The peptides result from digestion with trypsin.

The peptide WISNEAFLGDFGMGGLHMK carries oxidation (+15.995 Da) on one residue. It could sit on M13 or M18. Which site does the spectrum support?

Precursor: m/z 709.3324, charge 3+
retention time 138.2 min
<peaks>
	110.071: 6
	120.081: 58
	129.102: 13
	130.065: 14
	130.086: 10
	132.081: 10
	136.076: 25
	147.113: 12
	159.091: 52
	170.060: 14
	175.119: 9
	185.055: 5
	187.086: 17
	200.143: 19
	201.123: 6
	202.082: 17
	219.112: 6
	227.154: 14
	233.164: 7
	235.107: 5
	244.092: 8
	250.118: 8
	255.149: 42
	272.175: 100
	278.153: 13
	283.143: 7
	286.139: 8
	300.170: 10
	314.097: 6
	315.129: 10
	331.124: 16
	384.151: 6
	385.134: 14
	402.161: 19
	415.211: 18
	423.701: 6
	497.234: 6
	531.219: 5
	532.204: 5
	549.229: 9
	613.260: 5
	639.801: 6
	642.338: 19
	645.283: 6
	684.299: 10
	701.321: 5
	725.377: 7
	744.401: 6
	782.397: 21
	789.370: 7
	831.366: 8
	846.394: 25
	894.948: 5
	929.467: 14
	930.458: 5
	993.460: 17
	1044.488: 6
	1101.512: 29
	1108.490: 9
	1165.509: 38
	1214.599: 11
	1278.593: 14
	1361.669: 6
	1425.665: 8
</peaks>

The modification lies on M13, hence WISNEAFLGDFGM(ox)GGLHMK. Compatible with y2 at 278.153, y3 at 415.211 and y6 at 642.338: M13. Not compatible: M18.

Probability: 99%
Ion assignments: {"147.113": "y1", "278.153": "y2", "415.211": "y3", "642.338": "y6", "789.370": "y7", "846.394": "y8", "423.701": "y8++", "993.460": "y9", "497.234": "y9++", "1108.490": "y10", "1165.509": "y11", "1278.593": "y12", "639.801": "y12++", "1425.665": "y13", "300.170": "b2", "701.321": "b6", "129.102": "y1-H2O", "130.086": "y1-NH3", "725.377": "y7-CH4SO", "782.397": "y8-CH4SO", "929.467": "y9-CH4SO", "1044.488": "y10-CH4SO", "1101.512": "y11-CH4SO", "1214.599": "y12-CH4SO", "1361.669": "y13-CH4SO", "613.260": "b5-NH3", "684.299": "b6-NH3", "831.366": "b7-NH3", "272.175": "a2", "201.123": "int. IS", "202.082": "int. SN", "219.112": "int. AF", "244.092": "int. NE", "286.139": "int. LGD", "315.129": "int. NEA", "331.124": "int. SNE", "402.161": "int. SNEA", "110.071": "imm H", "120.081": "imm F", "159.091": "imm W"}